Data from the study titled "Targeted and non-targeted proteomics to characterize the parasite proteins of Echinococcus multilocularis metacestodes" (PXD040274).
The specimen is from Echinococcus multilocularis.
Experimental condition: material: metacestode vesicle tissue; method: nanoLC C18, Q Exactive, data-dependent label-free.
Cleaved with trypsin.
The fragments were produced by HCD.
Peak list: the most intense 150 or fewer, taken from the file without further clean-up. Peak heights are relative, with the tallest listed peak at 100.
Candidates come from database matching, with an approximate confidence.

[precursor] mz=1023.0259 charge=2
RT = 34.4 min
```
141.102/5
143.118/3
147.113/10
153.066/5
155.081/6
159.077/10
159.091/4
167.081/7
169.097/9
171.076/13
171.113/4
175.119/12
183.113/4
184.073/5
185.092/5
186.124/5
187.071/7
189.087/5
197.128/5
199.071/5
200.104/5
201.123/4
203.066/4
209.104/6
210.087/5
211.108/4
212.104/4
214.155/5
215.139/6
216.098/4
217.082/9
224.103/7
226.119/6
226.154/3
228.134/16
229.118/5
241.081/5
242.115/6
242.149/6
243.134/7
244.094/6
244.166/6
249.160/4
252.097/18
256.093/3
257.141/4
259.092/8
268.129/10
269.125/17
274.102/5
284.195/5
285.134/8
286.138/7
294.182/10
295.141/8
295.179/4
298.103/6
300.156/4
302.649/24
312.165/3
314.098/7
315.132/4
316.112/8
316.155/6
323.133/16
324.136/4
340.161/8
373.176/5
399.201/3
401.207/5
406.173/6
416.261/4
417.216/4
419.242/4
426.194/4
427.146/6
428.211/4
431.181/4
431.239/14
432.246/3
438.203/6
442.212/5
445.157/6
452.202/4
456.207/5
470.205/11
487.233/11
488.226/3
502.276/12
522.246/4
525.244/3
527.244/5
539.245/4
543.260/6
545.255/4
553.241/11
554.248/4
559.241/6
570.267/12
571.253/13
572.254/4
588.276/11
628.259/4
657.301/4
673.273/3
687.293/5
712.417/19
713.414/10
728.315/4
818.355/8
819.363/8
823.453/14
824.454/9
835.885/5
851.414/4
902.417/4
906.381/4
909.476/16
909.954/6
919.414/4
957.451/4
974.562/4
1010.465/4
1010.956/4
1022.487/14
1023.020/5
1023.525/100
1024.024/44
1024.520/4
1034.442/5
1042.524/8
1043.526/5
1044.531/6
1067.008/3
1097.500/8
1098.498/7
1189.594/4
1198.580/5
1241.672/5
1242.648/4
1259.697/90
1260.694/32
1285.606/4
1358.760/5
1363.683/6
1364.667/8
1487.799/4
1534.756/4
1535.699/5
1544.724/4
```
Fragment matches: y1 +R 175.119, y9 974.562, y12 +PST 1259.697, y13 +V 1358.760, y14 +E 1487.799, b2 +LE 243.134, b3 +G 300.156, b6 +EEE 687.293, y12-H2O 1241.672, a2 215.139, parent^2+ 1023.020, y12 isotope 1260.694
Proposed peptides:
  LEGEEEVPSTSQTVSLLAR 90%
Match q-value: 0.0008
Precursor neutral mass: 2044.037 Da